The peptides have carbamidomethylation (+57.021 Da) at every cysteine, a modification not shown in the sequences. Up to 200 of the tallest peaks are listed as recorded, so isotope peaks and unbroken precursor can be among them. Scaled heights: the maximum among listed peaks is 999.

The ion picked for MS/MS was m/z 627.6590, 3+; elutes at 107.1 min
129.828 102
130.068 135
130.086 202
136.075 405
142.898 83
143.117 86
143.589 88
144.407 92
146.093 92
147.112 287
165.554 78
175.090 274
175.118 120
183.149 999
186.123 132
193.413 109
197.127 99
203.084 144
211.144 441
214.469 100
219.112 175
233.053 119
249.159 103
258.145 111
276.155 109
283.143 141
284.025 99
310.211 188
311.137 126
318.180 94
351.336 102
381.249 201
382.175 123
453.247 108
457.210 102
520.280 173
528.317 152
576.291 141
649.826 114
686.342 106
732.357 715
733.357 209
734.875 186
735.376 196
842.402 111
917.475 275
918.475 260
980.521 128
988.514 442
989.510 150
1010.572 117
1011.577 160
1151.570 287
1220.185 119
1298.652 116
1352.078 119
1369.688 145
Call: MAPIVAFYAGKPDMLEK
Assignment confidence: high, 99%
Modified residues: none | Precursor mass error: -1.3 ppm | Matched intensity: 77% | Bond coverage: 11 of 16 | Protein: Selenoprotein J (selenoj, A0A671Y2R8) | Species: Sparus aurata | Stretches of unproven order: M1-A2, P3-I4, G10-K11, P12-D13, M14-L15
Ions assigned:
y2-NH3++: 130.068
y1-NH3: 130.086
immonium Y: 136.075
y1: 147.112
a2: 175.090
PI-CO internal: 183.149
GK internal: 186.123
b2: 203.084
PI internal: 211.144
AF internal: 219.112
y2-H2O: 258.145
y2: 276.155
FY-CO internal: 283.143
PIV internal: 310.211
FY internal: 311.137
VAF internal: 318.180
APIV internal: 381.249
AFY internal: 382.175
PDML internal: 457.210
y4: 520.280
PIVAF internal: 528.317
y10++: 576.291
y11++: 649.826
y6: 732.357
y6 13C: 733.357
y13++: 734.875
y13++ 13C: 735.376
y8: 917.475
y8 13C: 918.475
y9: 988.514
y9 13C: 989.510
y10: 1151.570
y11: 1298.652
y12: 1369.688

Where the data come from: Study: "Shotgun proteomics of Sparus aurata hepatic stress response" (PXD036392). This one is from Sparus aurata. The sample: material: liver; trial: overcrowding; time: 54 days. Cleaved with trypsin. Spectra were acquired on Q Exactive.